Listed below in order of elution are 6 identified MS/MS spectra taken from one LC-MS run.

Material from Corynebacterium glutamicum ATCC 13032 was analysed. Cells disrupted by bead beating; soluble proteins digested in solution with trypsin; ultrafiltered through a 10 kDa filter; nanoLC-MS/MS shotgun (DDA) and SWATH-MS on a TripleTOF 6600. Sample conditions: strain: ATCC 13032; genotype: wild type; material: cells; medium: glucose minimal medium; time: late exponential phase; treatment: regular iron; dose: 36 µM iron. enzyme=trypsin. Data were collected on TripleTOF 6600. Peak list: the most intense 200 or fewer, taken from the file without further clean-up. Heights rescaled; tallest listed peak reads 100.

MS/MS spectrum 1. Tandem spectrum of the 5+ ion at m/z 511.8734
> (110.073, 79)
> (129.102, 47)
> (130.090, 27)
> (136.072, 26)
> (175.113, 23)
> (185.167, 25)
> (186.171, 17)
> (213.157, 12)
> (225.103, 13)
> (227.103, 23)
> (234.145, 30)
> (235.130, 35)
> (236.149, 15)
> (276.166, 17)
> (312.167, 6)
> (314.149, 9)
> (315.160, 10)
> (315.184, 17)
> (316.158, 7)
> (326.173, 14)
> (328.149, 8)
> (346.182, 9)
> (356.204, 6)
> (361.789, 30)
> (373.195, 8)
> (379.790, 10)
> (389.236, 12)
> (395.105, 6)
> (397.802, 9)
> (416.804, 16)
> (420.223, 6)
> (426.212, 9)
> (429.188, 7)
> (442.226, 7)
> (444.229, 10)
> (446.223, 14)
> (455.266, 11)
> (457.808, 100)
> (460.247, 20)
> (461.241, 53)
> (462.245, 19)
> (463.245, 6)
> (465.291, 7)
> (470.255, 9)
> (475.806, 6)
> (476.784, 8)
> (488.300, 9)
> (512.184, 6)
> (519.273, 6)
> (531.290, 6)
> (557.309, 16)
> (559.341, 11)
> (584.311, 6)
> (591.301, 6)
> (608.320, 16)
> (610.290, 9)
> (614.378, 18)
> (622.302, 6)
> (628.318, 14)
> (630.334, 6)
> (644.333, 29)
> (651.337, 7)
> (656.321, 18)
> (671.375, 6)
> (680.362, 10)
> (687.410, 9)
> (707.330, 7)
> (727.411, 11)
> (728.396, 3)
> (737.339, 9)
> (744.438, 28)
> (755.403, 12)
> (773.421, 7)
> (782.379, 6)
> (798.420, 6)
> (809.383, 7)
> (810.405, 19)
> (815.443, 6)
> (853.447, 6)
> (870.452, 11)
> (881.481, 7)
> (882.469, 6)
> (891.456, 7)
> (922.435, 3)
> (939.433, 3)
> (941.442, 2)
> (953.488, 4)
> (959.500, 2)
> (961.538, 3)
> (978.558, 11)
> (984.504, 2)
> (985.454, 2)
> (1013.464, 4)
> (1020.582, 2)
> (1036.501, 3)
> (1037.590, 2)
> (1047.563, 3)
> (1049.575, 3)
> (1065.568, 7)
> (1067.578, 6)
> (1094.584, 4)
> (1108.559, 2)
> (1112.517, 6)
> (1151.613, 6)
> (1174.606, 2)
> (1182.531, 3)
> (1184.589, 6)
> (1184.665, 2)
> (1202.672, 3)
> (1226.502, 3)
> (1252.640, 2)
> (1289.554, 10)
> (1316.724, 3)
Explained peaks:
* 110.073 = Imm-H
* 235.130 = b5-H2O²⁺
* 236.149 = y4-NH3²⁺
* 276.166 = y2
* 314.149 = b3-NH3
* 687.410 = y6
* 727.411 = y7-NH3
* 744.438 = y7
* 881.481 = y8
* 961.538 = y9-NH3
* 978.558 = y9
* 1047.563 = y10-H2O
* 1065.568 = y10
Peptide candidates:
* KMAGVQYHPEVLHSPHGQAVLTR, high, 90%
Explained intensity: 17%

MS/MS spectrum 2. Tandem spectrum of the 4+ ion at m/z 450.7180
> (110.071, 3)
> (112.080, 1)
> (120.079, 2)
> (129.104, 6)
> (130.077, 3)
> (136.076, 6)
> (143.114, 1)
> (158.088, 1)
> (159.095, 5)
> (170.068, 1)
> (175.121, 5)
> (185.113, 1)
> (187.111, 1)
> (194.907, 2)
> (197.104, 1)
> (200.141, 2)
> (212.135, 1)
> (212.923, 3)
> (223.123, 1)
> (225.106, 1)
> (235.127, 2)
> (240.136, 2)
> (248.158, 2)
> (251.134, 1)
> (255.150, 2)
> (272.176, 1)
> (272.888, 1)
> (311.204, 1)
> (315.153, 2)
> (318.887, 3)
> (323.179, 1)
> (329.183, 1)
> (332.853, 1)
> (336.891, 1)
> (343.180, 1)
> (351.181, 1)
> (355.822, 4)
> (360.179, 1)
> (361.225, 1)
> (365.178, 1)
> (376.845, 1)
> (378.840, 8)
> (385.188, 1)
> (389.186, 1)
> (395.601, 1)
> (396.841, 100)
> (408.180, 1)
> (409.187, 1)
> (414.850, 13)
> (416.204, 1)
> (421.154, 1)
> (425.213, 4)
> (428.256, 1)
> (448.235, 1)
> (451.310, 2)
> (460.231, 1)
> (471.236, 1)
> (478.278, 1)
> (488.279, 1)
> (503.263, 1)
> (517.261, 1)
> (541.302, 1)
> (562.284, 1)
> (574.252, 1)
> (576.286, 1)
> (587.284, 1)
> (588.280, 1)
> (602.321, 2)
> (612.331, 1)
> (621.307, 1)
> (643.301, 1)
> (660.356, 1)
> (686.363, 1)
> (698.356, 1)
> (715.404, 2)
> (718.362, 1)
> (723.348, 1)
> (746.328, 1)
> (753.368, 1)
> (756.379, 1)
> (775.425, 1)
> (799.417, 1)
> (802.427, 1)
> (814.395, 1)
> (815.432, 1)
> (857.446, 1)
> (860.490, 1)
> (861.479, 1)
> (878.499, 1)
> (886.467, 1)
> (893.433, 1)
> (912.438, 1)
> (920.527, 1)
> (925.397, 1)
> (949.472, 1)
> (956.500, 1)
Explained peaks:
* 110.071 = Imm-H
* 136.076 = Imm-Y
* 159.095 = Imm-W
* 175.121 = y1
* 200.141 = b2
* 329.183 = b3
* 408.180 = y3-NH3
* 425.213 = y3
* 588.280 = y4
Peptide candidates:
* AKEQWLHSMTYSYR, high, 90%
Explained intensity: 11%

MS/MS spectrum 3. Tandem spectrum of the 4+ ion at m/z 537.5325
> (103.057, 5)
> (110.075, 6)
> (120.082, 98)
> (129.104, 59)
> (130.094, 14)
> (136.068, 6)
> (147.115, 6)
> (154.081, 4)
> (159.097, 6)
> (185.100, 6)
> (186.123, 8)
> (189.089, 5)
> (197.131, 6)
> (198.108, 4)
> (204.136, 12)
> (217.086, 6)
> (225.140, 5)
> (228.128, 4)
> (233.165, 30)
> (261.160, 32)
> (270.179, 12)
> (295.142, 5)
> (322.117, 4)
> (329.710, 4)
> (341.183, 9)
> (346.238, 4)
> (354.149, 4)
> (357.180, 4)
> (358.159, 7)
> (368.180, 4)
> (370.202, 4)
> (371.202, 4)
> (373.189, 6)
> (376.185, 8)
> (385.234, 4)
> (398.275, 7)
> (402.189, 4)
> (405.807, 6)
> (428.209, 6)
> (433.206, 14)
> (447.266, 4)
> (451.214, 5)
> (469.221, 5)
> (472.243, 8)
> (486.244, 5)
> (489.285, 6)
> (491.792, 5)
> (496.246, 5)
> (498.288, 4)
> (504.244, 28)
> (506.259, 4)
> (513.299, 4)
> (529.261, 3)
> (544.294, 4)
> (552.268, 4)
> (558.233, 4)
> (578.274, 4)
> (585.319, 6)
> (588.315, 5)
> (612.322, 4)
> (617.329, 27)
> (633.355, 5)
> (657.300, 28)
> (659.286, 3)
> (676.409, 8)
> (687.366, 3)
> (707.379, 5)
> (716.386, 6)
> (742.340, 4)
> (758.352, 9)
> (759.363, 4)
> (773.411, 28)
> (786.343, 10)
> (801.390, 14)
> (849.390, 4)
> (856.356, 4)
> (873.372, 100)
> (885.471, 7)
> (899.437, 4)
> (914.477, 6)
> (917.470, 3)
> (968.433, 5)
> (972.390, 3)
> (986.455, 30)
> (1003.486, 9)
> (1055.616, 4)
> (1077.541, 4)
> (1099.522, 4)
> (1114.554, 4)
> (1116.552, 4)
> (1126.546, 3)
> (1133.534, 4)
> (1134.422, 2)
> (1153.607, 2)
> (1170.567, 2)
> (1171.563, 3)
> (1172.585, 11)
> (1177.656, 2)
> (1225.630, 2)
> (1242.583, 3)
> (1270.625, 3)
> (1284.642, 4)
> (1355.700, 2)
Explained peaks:
* 120.082 = Imm-F
* 129.104 = y1-H2O
* 147.115 = y1
* 186.123 = y2-H2O
* 204.136 = y2
* 233.165 = a2
* 261.160 = b2
* 357.180 = int IAGD
* 376.185 = y4
* 398.275 = int LKGV
* 433.206 = y5
* 504.244 = y6
* 617.329 = y7
* 716.386 = y8
* 773.411 = y9
* 1133.534 = b10
Peptide candidates:
* FISEVRDGNDLKGVIAGDGGK, very high, 99%
Explained intensity: 39%

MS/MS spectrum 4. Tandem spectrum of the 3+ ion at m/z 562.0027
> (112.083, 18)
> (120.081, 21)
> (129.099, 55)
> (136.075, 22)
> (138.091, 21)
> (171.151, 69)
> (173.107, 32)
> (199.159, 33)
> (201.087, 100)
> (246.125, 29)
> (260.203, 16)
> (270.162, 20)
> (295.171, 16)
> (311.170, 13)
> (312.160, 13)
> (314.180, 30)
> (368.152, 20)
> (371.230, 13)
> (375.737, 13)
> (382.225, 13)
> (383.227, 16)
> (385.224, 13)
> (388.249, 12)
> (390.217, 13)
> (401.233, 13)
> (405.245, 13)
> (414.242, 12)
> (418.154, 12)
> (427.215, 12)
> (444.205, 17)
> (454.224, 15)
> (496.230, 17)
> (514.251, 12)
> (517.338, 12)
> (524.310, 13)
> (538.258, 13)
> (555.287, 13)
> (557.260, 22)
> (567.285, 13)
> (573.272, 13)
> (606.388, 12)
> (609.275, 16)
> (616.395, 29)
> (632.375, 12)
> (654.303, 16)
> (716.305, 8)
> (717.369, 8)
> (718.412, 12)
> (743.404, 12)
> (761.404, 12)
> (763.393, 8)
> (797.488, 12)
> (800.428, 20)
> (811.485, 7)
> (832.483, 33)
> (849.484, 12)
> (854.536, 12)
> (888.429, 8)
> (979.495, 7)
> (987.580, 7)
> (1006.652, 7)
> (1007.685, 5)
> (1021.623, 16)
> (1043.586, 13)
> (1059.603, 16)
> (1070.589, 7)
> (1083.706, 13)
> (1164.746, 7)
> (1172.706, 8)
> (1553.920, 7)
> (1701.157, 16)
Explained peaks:
* 171.151 = a2
* 260.203 = y2
* 371.230 = y3-H2O
* 517.338 = y4
* 616.395 = y5
* 832.483 = y7
* 1059.603 = y9
* 1172.706 = y10
Peptide candidates:
* VVAELINLTDVKELK, high, 90%
Explained intensity: 16%

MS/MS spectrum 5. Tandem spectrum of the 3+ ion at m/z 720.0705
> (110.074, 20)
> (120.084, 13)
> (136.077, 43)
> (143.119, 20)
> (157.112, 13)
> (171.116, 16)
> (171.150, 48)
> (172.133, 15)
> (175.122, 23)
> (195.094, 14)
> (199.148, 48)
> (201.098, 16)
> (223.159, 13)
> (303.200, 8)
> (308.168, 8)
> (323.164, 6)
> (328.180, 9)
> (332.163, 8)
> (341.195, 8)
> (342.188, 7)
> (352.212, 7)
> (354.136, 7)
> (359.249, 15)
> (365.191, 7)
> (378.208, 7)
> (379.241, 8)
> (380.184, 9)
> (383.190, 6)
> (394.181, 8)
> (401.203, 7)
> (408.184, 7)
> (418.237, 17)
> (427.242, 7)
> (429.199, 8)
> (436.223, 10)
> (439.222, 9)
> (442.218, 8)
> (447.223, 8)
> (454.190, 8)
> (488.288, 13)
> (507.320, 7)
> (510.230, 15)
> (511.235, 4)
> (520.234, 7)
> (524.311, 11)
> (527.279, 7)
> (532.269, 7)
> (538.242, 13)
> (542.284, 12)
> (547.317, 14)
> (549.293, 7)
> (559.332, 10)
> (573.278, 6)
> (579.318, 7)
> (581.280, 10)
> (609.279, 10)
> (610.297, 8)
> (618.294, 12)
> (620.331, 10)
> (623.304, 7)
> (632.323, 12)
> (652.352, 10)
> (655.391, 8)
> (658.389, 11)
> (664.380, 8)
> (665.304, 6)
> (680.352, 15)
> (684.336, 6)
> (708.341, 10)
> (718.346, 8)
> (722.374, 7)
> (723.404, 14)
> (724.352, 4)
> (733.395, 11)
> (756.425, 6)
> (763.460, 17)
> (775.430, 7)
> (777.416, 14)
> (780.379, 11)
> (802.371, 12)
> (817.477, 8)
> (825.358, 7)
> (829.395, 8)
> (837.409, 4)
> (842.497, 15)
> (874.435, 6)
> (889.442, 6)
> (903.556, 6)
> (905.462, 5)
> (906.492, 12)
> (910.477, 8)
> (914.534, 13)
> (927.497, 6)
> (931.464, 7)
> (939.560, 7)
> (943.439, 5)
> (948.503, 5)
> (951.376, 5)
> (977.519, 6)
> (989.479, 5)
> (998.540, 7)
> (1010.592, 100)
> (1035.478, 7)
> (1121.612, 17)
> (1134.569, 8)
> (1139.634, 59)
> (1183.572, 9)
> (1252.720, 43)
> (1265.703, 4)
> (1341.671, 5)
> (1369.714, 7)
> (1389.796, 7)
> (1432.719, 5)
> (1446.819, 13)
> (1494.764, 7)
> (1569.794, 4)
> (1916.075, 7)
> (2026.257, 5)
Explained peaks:
* 110.074 = Imm-H
* 171.150 = a2
* 175.122 = y1
* 199.148 = b2
* 488.288 = y4
* 542.284 = y5-NH3
* 559.332 = y5
* 658.389 = y6
* 842.497 = y8
* 906.492 = b11
* 1010.592 = y10
* 1121.612 = y11-H2O
* 1139.634 = y11
* 1252.720 = y12
* 1389.796 = y13
* 1446.819 = y14
Peptide candidates:
* VVVAGGGTAGHIEPALAVAEALR, high, 90%
Explained intensity: 33%

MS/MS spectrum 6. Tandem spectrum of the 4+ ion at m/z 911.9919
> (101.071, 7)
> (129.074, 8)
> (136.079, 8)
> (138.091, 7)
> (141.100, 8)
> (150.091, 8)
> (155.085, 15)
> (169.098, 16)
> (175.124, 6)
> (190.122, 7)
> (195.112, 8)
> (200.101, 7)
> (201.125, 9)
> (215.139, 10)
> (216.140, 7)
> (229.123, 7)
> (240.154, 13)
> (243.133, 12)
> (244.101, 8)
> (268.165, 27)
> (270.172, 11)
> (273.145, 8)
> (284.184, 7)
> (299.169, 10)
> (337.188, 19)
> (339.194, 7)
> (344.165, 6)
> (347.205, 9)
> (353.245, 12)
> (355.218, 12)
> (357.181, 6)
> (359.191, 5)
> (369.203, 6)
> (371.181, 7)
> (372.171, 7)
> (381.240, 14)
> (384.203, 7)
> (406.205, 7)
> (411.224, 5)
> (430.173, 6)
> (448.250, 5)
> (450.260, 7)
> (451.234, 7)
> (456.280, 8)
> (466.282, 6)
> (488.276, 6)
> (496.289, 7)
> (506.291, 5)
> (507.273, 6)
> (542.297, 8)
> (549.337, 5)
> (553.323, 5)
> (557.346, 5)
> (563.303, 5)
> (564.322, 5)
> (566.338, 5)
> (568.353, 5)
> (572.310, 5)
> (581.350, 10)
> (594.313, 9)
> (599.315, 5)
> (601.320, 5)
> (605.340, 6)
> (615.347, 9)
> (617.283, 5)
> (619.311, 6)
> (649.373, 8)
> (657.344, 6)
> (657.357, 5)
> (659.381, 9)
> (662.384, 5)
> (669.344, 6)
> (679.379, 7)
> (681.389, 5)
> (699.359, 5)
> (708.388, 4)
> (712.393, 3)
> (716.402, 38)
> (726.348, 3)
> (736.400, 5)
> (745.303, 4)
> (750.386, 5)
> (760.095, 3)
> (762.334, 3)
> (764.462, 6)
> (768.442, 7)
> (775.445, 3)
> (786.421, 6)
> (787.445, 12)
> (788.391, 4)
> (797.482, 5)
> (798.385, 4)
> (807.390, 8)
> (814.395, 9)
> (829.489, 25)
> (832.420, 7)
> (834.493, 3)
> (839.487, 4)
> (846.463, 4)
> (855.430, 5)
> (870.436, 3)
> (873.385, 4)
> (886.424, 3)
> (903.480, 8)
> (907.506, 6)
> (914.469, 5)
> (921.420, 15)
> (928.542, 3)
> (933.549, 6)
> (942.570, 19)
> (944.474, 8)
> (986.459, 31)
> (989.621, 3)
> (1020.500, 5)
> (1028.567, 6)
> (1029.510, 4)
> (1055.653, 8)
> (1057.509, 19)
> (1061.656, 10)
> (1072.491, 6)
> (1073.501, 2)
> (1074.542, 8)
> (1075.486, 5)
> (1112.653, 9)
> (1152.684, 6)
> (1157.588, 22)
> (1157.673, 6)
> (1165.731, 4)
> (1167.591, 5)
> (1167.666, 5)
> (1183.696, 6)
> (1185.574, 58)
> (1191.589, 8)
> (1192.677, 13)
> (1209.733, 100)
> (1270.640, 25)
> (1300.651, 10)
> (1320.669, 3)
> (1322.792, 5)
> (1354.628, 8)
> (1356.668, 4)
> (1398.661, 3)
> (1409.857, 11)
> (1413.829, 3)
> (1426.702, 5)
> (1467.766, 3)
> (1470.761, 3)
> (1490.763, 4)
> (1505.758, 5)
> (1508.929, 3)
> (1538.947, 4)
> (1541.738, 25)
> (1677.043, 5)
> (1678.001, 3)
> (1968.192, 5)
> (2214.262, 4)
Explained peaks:
* 101.071 = Imm-Q
* 215.139 = a2
* 243.133 = b2
* 268.165 = int PAV
* 299.169 = int QIG
* 347.205 = y3
* 372.171 = b3
* 659.381 = y6
* 669.344 = b12-H2O²⁺
* 716.402 = y7
* 829.489 = y8
* 942.570 = y9
* 986.459 = b8
* 1055.653 = y10
* 1057.509 = b9
* 1185.574 = b10
* 1209.733 = y12
* 1322.792 = y13
* 1409.857 = y14
* 1426.702 = b13
* 1508.929 = y15
* 1541.738 = b14
Peptide candidates:
* LEELTREDAQIGADIDAQPAVSIPGILLGQIAATR, high, 90%
Explained intensity: 33%